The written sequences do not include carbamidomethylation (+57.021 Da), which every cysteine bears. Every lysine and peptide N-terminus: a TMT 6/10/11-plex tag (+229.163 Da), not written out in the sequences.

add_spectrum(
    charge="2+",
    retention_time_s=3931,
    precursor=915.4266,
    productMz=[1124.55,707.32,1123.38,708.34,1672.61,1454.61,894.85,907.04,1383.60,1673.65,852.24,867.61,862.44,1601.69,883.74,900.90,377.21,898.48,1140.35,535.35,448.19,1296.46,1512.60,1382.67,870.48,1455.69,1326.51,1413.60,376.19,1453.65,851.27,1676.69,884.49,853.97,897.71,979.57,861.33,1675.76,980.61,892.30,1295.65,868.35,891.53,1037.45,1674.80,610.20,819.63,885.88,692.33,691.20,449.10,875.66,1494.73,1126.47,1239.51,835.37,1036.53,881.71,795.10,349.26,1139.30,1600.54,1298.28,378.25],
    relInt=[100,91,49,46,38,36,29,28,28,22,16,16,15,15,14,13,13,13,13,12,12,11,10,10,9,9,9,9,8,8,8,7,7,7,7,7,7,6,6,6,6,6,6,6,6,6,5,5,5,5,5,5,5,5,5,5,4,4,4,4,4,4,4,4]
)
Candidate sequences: {"FASGDSGAGCWSVSGR": 0.99}
PTMs: only the fixed ones
Elemental formula: C74[13C]4H117N22[15N]O26S
Explained intensity: 31%
Bonds covered: 6 of 15
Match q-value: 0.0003
From protein: Tripeptidyl-peptidase 1 (TPP1, O14773)
Protein positions: 356-371
Organism: Homo sapiens
Stretches of unproven order: G4-D5, G7-C10, W11-R16
Annotation:
y6: 691.20
y10: 1036.53
y11: 1123.38
y13: 1295.65
y14: 1382.67
y15: 1453.65
b1: 377.21
b2: 448.19
b3: 535.35
b5: 707.32
b10: 1139.30
a1: 349.26
b1 isotope: 378.25
b2 isotope: 449.10
b5 isotope: 708.34

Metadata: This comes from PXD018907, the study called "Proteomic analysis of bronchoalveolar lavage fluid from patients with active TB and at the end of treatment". The sample was sourced from Homo sapiens. Recorded for this sample: material: bronchoalveolar lavage fluid supernatant; mixed groups: active TB pretreatment and end of treatment in one TMT set; extract: albumin and IgG depleted, C18 StageTip fractionated peptides; fraction: fraction 4. Proteins were subjected to digestion with trypsin. Acquired on Orbitrap Fusion Lumos with CID. Expect fragment mass errors of up to 0.5 m/z.